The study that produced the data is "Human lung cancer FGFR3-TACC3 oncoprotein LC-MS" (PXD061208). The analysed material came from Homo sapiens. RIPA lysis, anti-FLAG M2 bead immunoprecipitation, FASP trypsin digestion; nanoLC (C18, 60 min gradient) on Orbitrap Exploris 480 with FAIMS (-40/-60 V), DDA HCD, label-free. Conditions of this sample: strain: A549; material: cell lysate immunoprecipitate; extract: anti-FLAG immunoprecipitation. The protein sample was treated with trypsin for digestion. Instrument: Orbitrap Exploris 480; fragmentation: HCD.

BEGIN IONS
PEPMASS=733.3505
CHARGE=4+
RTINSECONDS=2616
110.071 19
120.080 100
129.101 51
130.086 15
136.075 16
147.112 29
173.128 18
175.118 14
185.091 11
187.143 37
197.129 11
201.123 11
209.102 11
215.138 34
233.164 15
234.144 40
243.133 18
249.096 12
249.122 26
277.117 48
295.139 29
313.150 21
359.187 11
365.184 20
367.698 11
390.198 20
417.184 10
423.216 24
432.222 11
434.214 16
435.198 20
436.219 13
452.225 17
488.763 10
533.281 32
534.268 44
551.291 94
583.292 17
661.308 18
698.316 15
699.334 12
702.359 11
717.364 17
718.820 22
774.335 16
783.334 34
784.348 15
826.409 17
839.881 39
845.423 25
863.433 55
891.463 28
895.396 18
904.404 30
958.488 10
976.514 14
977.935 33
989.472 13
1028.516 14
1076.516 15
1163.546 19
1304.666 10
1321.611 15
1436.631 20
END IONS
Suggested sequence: QHSVVPSQIFELEDGTSSYKDFAMSK [0.99]
Modified residues: none
Intensity explained: 83%
Protein's organism: Homo sapiens
Neutral mass: 2929.373 Da
Order not fixed by the main ion series: Q1-V4, P6-Q8, G15-T16
Annotation: [(147.11, "y1"), (234.14, "y2"), (365.18, "y3"), (436.22, "y4"), (583.29, "y5"), (698.32, "y6"), (826.41, "y7"), (989.47, "y8"), (1076.52, "y9"), (1163.55, "y10"), (1321.61, "y12"), (661.31, "y12^2+"), (1436.63, "y13"), (718.82, "y13^2+"), (783.33, "y14^2+"), (839.88, "y15^2+"), (904.40, "y16^2+"), (977.94, "y17^2+"), (452.23, "b4"), (551.29, "b5"), (863.43, "b8"), (432.22, "b8^2+"), (976.51, "b9"), (488.76, "b9^2+"), (129.10, "y1-18"), (130.09, "y1-17"), (774.34, "y14-18^2+"), (895.40, "y16-18^2+"), (249.10, "b2-17"), (434.21, "b4-18"), (435.20, "b4-17"), (533.28, "b5-18"), (534.27, "b5-17"), (717.36, "b7-18"), (359.19, "b7-18^2+"), (845.42, "b8-18"), (423.22, "b8-18^2+"), (185.09, "internal-PS"), (197.13, "internal-VP"), (215.14, "internal-EL-28"), (243.13, "internal-EL"), (249.12, "internal-FE-28"), (277.12, "internal-FE"), (295.14, "internal-PSQ-18"), (313.15, "internal-PSQ"), (110.07, "imm. H"), (120.08, "imm. F"), (136.08, "imm. Y")]